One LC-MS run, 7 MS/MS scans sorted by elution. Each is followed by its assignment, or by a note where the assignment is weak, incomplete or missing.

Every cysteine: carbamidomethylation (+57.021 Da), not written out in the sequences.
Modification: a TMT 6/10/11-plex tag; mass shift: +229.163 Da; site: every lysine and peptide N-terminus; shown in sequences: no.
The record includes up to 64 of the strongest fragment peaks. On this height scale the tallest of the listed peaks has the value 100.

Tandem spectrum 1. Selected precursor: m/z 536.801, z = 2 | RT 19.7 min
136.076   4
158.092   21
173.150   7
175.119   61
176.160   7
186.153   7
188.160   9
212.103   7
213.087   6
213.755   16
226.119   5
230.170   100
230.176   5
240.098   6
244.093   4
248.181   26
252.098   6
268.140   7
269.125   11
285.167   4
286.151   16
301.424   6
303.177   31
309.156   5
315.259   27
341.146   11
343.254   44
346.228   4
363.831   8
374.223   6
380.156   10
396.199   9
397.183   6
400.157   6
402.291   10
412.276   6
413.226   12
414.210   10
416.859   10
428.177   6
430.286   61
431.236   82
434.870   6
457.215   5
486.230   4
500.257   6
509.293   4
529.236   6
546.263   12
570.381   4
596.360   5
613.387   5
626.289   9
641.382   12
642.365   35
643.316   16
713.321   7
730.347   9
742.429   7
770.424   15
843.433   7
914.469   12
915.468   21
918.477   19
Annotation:
y1 175.119
y2 303.177
y3 431.236
y4 546.263
y5 643.316
y6 730.347
b1 343.254
b2 430.286
b4 642.365
b5 770.424
y1-NH3 158.092
y2-H2O 285.167
y2-NH3 286.151
y3-H2O 413.226
y3-NH3 414.210
y4-NH3 529.236
y5-NH3 626.289
y6-NH3 713.321
b2-H2O 412.276
a1 315.259
a2 402.291
a5 742.429
internal-PN(+0.98) 213.087
internal-N(+0.98)Q 244.093
internal-PN(+0.98)Q 341.146
internal-SPN(+0.98)Q 428.177
whole tag 230.170
First choice: LSPN(+0.98)QQR [very high]

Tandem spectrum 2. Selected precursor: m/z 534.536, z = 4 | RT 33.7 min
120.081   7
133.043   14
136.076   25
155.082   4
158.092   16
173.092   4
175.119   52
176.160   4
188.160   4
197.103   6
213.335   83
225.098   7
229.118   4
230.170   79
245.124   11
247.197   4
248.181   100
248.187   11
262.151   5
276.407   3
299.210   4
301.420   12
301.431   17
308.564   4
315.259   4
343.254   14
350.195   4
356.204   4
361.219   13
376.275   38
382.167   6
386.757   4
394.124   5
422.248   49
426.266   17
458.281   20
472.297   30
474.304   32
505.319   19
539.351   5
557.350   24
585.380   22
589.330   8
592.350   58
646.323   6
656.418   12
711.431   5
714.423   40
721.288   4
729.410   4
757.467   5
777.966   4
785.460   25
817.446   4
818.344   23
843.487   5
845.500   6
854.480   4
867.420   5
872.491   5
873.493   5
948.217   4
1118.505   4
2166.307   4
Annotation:
y1 175.119
y2 262.151
y3 361.219
y4 474.304
y5 589.330
y7 867.420
y11++ 646.323
b6 843.487
b6++ 422.248
y1-NH3 158.092
y2-NH3 245.124
b2-NH3 426.266
b3-NH3 539.351
b5-NH3 711.431
internal-YDD 394.124
Y immonium 136.076
whole tag 230.170
First choice: RGLTADPGNRYDDIVSR picked at isotope +1 [high]

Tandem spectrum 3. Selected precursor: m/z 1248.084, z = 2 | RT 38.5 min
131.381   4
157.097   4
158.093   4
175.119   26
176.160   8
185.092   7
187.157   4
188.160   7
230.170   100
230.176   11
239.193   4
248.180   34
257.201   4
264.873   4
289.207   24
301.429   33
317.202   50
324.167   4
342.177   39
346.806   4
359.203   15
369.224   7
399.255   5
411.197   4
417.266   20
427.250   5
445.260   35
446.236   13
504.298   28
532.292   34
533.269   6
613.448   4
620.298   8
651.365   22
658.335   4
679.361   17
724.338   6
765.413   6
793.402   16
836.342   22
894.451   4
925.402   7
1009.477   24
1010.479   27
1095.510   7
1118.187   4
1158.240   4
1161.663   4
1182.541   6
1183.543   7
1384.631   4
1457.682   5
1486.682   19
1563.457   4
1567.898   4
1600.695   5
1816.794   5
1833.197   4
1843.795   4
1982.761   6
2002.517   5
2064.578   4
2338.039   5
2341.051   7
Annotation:
y1 175.119
y3 359.203
y4 446.236
y5 533.269
y6 620.298
y9 925.402
y11 1095.510
y12 1182.541
y14 1384.631
b1 317.202
b2 445.260
b3 532.292
b4 679.361
b5 793.402
b6 894.451
b7 1009.477
y1-NH3 158.093
y3-NH3 342.177
b2-H2O 427.250
a1 289.207
a2 417.266
a3 504.298
a4 651.365
a5 765.413
internal-SP-CO 157.097
internal-SP 185.092
whole tag 230.170
b7 isotope 1010.479
y12 isotope 1183.543
First choice: SQSFNTDTTTSGISSMSSSPSR picked at isotope +1 [very high]

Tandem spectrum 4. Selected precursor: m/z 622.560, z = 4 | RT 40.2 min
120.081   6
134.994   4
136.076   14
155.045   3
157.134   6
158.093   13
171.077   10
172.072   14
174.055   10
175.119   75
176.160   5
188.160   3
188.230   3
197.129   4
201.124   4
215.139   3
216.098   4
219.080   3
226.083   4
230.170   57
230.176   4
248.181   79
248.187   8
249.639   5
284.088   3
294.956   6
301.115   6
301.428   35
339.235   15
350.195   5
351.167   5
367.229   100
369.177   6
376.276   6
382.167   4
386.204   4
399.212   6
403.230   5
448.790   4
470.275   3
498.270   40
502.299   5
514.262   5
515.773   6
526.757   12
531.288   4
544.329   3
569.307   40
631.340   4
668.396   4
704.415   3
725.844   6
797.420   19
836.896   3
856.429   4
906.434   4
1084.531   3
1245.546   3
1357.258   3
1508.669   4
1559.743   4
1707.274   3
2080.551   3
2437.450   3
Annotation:
y1 175.119
y3 403.230
y4 531.288
y8++ 515.773
b1 367.229
b2 498.270
b2++ 249.639
b3 569.307
b5 797.420
b5++ 399.212
y1-NH3 158.093
y3-NH3 386.204
y4-NH3 514.262
y14-NH3++ 836.896
a1 339.235
a2 470.275
internal-GN 172.072
internal-GNE 301.115
whole tag 230.170
First choice: HMALDMGNEIDTQNRQIDR picked at isotope +1 [high]

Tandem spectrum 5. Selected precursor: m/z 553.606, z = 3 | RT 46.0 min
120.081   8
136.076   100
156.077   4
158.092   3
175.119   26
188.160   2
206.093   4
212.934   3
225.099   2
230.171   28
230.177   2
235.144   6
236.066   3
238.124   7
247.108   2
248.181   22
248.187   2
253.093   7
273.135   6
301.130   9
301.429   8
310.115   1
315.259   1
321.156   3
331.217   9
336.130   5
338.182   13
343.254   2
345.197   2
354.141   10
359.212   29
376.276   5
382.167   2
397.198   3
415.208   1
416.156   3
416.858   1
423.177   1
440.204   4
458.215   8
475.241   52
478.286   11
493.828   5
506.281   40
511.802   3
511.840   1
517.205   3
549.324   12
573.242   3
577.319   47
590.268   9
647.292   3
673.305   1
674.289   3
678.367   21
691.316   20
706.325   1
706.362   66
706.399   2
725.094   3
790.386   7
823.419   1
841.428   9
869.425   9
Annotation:
y1 175.119
y2 338.182
y3 475.241
y3++ 238.124
y4 590.268
y5 691.316
y6 790.386
b1 359.212
b2 506.281
b3 577.319
b4 706.362
b5 869.425
y1-NH3 158.092
y2-NH3 321.156
y3-NH3 458.215
y4-NH3 573.242
y5-H2O 673.305
y5-NH3 674.289
a1 331.217
a2 478.286
a3 549.324
a4 678.367
a5 841.428
internal-N(+0.98)H-CO 225.099
internal-N(+0.98)H 253.093
internal-HY-CO 273.135
internal-HY 301.130
internal-TN(+0.98)H-H2O 336.130
internal-TN(+0.98)H 354.141
internal-N(+0.98)HY 416.156
internal-TN(+0.98)HY 517.205
F immonium 120.081
Y immonium 136.076
whole tag 230.171
First choice: EFAEYVTN(+0.98)HYR [very high]

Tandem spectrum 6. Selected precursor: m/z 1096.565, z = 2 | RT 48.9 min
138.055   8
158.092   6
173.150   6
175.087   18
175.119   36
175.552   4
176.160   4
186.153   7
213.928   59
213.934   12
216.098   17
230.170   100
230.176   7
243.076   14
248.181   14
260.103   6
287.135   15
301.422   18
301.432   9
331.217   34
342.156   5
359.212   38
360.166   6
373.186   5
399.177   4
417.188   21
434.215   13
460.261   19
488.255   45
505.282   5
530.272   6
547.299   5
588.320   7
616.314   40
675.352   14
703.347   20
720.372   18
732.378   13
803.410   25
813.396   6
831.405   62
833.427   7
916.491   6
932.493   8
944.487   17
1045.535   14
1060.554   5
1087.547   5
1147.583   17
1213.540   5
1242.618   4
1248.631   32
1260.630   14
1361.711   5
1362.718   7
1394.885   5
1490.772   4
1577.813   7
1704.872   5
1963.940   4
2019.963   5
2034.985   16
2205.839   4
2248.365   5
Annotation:
y1 175.119
y3 434.215
y4 547.299
y5 675.352
y6 732.378
y7 833.427
y8 932.493
y9 1060.554
y10 1147.583
y11 1248.631
y12 1361.711
y15 1704.872
b1 359.212
b2 488.255
b3 616.314
b4 703.347
b5 831.405
b6 944.487
b7 1045.535
b9 1260.630
y1-NH3 158.092
y2-NH3 360.166
y3-NH3 417.188
y4-NH3 530.272
b5-H2O 813.396
b9-H2O 1242.618
a1 331.217
a2 460.261
a3 588.320
a5 803.410
a6 916.491
prec-H2O++ 1087.547
internal-QS 216.098
internal-GW(+15.99) 260.103
internal-TGQ 287.135
internal-IGW(+15.99) 373.186
whole tag 230.170
y12 isotope 1362.718
First choice: EEQSQITSQVTGQIGW(+15.99)R [moderate]

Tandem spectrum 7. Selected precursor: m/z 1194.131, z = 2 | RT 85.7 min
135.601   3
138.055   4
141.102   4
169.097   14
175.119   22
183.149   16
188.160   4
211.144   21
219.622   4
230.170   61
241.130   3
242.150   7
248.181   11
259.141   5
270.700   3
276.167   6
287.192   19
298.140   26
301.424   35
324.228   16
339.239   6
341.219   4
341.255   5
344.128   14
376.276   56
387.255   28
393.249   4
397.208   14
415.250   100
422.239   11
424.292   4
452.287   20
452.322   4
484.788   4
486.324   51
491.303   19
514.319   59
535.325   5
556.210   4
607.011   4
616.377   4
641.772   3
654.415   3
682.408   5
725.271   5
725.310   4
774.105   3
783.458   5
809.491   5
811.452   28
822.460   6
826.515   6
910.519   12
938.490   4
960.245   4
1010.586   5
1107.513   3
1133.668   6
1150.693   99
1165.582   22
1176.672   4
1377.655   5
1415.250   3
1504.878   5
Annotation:
y1 376.276
y2 491.303
y5 822.460
y8 1165.582
y10 1377.655
b1 287.192
b2 415.250
b3 514.319
b5 682.408
b6 811.452
b7 910.519
a2 387.255
a3 486.324
a5 654.415
a6 783.458
internal-PA-CO 141.102
internal-PA 169.097
internal-PAE 298.140
internal-DPM 344.128
internal-VPAE 397.208
internal-PDPMD 556.210
whole tag 230.170
First choice: GQVPAEVVPDPMDMSLDK picked at isotope +1 [very high]

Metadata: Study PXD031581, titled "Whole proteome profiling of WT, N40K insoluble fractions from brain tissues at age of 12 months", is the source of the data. Species: Mus musculus. Experimental condition: run type: fraction series; material: hippocampus; time: 12 months of age; extract: RIPA-insoluble fraction (8 M urea, 2% SDS); tmt mix: wild type and N40K transgenic; fraction: 36. Enzymatic digestion was performed using trypsin. Precursors were fragmented using HCD; instrument: Q Exactive HF.